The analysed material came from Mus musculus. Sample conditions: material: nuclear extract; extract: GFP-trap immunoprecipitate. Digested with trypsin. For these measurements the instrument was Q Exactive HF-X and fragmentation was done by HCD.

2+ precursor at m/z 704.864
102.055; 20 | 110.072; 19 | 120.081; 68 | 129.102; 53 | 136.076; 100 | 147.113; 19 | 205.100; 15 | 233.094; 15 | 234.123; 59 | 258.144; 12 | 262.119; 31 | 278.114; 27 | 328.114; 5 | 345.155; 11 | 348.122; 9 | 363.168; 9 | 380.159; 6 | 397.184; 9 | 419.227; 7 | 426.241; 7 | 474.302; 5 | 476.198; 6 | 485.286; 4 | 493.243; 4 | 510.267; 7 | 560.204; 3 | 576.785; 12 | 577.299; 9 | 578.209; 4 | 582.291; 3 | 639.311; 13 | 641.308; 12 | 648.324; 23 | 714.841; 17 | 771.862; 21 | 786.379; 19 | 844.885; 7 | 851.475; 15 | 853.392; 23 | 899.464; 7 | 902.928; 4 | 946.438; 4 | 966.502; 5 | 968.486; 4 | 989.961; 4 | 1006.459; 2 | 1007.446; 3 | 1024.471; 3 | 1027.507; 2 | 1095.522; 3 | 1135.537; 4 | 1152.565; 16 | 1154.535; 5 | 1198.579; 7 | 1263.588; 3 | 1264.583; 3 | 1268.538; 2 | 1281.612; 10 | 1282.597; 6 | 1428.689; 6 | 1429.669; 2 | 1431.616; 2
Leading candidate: LPGNQIFGYGQSK (prob. 0.99)
Modified residues: none | Chemical formula: C64H97N17O19 | Calculated monoisotopic mass: 1407.7147 Da | Explained intensity: 45% | Species: Mus musculus | Observed mass: 1407.713 Da
Explained peaks: 120.081 imm(F), 129.102 y1-18, 136.076 imm(Y), 147.113 y1, 278.114 internal GYG, 397.184 internal PGNQ, 419.227 y4, 493.243 b5-17, 510.267 b5, 582.291 y5, 639.311 y6, 648.324 y12^2+, 786.379 y7, 899.464 y8, 1198.579 y11
Looks chimeric with: NFTMDTESSVYNFEGEDYREKQK, 4+, precursor 705.06. Ions: 262.119 b2, 363.168 b3, 851.475 y6, 966.502 y7, 1152.565 y9, 1281.612 y10